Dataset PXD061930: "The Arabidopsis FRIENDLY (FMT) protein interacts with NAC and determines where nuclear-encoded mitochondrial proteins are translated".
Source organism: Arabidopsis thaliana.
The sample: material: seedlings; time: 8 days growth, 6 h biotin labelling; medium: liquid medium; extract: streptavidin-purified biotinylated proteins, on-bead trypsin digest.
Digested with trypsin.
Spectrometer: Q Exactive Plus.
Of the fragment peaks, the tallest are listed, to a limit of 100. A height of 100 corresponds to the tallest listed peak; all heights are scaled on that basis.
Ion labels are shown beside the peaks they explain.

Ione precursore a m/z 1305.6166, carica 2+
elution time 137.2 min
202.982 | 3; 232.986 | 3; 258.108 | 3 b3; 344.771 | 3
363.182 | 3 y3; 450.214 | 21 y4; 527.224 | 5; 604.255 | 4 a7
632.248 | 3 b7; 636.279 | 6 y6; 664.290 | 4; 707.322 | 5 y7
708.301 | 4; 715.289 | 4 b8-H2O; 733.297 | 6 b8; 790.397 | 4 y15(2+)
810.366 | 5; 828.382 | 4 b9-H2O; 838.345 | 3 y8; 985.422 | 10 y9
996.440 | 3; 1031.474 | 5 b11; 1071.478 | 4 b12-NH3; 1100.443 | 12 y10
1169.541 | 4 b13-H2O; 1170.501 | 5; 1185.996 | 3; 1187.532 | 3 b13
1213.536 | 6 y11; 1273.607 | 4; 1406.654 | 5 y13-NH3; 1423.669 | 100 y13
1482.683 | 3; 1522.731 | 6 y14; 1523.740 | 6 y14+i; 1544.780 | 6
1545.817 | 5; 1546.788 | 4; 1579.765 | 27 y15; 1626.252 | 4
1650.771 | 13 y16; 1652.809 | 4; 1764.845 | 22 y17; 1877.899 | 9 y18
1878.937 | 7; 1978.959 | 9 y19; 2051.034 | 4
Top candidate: GAESTDATLNAGVPLIDFMAADSGMR (99%)
Elemental formula: C109H176N30O40S2
Calculated mass: 2609.2102 Da
Mass error: +3.3 ppm
Share of listed intensity explained: 80%
Bonds covered: 16 of 25
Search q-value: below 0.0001
Measured neutral mass: 2609.219 Da